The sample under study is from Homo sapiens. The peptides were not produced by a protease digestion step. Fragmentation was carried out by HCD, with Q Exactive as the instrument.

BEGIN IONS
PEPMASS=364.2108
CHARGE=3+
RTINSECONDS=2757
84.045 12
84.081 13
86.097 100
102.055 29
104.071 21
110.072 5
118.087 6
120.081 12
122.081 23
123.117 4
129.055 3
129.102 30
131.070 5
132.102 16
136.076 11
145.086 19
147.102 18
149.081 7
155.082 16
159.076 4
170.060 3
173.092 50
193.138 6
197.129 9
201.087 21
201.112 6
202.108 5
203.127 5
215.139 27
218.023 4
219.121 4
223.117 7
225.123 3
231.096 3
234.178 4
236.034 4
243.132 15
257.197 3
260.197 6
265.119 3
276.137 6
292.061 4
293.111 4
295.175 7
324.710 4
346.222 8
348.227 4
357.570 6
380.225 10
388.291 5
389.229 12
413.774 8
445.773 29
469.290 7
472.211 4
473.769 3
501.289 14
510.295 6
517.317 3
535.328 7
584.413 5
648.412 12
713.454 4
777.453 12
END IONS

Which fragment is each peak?
84.05 (E-H2O immonium) | 84.08 (K-NH3 immonium) | 86.10 (L/I immonium) | 102.06 (E immonium) | 132.10 (y1) | 173.09 (a2) | 201.09 (b2) | 215.14 (internal-EI-CO) | 225.12 (internal-EI-H2O) | 243.13 (internal-EI) | 257.20 (internal-KK) | 260.20 (y2) | 276.14 (internal-M(ox)K) | 324.71 (y5^2+) | 380.23 (y6-H2O^2+) | 388.29 (y3) | 389.23 (y6^2+) | 413.77 (y7-CH4SO^2+) | 445.77 (y7^2+) | 501.29 (y8-H2O^2+) | 510.30 (y8^2+) | 517.32 (y4-H2O) | 535.33 (y4) | 584.41 (y5-CH4SO) | 648.41 (y5) | 713.45 (y6-CH4SO) | 777.45 (y6)

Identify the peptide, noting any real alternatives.
AEIEIM(ox)KKL
How sure: confident, 99%
Next best: none found

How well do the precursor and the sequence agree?
By calculation the m/z is 364.2107, which means an error of +0.2 ppm.

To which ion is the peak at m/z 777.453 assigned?
The ion y6 gives the peak at m/z 777.453; it corresponds to the last 6 residues (EIMKKL), charge 1+.